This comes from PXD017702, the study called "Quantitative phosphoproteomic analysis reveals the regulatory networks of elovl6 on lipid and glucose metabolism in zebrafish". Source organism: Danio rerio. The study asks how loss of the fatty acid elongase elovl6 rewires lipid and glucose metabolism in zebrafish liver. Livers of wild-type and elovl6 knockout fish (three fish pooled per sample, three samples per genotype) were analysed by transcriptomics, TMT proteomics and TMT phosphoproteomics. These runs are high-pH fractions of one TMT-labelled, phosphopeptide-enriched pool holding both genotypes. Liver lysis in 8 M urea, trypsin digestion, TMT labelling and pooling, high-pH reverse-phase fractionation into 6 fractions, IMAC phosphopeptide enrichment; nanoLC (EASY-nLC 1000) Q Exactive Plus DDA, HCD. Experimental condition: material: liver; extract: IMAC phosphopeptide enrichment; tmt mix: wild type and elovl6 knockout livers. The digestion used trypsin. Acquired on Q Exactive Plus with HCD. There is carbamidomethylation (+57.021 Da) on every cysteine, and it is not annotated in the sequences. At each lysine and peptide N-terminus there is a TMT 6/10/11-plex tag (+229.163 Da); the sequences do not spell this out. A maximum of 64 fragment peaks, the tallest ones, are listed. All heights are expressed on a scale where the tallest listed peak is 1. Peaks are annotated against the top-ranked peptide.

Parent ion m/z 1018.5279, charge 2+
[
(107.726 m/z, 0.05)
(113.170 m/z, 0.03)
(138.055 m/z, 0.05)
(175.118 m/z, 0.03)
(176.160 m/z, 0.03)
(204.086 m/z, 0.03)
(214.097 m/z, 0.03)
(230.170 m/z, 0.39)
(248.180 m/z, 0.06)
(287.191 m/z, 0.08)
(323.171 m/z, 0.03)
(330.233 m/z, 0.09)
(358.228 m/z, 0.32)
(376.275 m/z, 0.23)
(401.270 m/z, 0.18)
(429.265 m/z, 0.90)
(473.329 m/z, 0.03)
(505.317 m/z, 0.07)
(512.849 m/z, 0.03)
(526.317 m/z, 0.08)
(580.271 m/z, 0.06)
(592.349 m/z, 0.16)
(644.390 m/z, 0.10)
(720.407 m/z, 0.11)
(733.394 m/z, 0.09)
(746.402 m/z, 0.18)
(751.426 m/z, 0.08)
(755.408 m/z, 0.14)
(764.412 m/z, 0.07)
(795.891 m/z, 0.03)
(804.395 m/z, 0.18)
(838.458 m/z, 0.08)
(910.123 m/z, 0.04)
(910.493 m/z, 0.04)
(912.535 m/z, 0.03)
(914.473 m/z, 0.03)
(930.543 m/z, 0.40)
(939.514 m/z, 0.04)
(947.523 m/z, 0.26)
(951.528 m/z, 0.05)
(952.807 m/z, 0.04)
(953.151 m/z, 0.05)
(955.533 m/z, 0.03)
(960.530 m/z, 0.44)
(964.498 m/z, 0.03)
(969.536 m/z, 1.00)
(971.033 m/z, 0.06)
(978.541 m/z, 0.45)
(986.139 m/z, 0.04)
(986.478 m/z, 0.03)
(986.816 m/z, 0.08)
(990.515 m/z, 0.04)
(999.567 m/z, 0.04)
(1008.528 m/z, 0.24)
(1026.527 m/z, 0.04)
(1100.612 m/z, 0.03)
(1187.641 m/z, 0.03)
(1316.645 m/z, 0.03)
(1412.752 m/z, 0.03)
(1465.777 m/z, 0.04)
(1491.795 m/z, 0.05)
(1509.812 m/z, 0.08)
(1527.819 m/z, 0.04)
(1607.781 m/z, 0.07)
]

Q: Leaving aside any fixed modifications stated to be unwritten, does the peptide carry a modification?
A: Yes: phosphorylation on S9.

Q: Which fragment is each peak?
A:
m/z 376.275: y(1) +K
m/z 505.317: y(2) +E
m/z 592.349: y(3) +S
m/z 720.407: y(4) +Q
m/z 930.543: y(6) +PI
m/z 1607.781: y(12)
m/z 804.395: y(12)²⁺
m/z 287.191: b(1) +G
m/z 358.228: b(2) +A
m/z 429.265: b(3) +A
m/z 526.317: b(4) +P
m/z 751.426: b(6) +PQ
m/z 838.458: b(7) +S
m/z 939.514: b(8) +T
m/z 1316.645: b(11) +S(+79.97)PI
m/z 912.535: y(6)-H2O
m/z 999.567: y(7)-H3PO4
m/z 1100.612: y(8)-H3PO4
m/z 1187.641: y(9)-H3PO4
m/z 1412.752: y(11)-H3PO4
m/z 1509.812: y(12)-H3PO4
m/z 755.408: y(12)-H3PO4²⁺
m/z 1008.528: b(9)-H3PO4
m/z 330.233: a(2)
m/z 401.270: a(3)
m/z 969.536: parent-H3PO4²⁺
m/z 323.171: int. PPQ
m/z 230.170: cleaved tag

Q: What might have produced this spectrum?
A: GAAPPQSTS(+79.97)PIQSEK
Confidence in the match: 99%
Also possible: none close

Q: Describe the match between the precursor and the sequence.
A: Theory gives m/z 1018.5269; the error is then +1.0 ppm.